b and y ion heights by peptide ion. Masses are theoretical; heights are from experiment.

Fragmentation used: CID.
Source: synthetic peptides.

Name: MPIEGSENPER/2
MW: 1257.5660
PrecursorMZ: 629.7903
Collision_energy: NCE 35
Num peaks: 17
229.101 3 b2
342.185 31 b3
401.214 15 y3
471.227 23 b4
515.257 24 y4
528.249 4 b5
564.270 100 y10(2+)
615.281 2 b6
644.300 9 y5
731.332 13 y6
744.323 7 b7
788.353 75 y7
858.366 7 b8
917.396 63 y8
1030.480 29 y9
1084.462 4 b10
1127.533 14 y10

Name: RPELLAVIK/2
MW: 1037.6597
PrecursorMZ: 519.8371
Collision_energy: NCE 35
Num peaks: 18
147.113 2 y1
254.161 5 b2
260.197 17 y2
340.708 8 b6(2+)
359.265 4 y3
383.204 5 b3
390.242 6 b7(2+)
430.302 3 y4
441.787 2 y8(2+)
446.784 2 b8(2+)
496.288 3 b4
609.372 8 b5
656.471 6 y6
680.409 35 b6
779.477 100 b7
785.513 5 y7
882.566 9 y8
892.561 62 b8

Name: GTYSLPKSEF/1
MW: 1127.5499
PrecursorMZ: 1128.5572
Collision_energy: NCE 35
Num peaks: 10
510.256 3 y4
522.256 4 b5
607.309 100 y5
619.309 2 b6
720.393 6 y6
747.404 1 b7
807.425 5 y7
834.436 9 b8
963.478 14 b9
970.488 2 y8

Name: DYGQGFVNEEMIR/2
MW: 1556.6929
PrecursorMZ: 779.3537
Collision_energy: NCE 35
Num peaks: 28
279.098 11 b2
288.203 9 y2
336.119 6 b3
396.189 2 y6(2+)
419.243 19 y3
445.724 2 y7(2+)
464.178 15 b4
519.258 3 y8(2+)
521.199 11 b5
547.769 2 y9(2+)
548.286 28 y4
611.798 12 y10(2+)
640.309 94 y11(2+)
668.267 31 b6
677.329 23 y5
721.840 91 y12(2+)
767.336 27 b7
791.372 97 y6
881.379 8 b8
890.440 93 y7
1010.421 11 b9
1037.508 30 y8
1094.530 100 y9
1139.464 8 b10
1222.589 4 y10
1270.505 6 b11
1279.610 8 y11
1383.589 15 b12

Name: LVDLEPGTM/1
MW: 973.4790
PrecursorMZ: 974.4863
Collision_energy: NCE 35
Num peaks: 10
328.187 4 b3
405.180 100 y4
441.271 2 b4
534.223 6 y5
570.313 41 b5
647.307 1 y6
667.366 3 b6
724.388 5 b7
762.334 2 y7
825.435 41 b8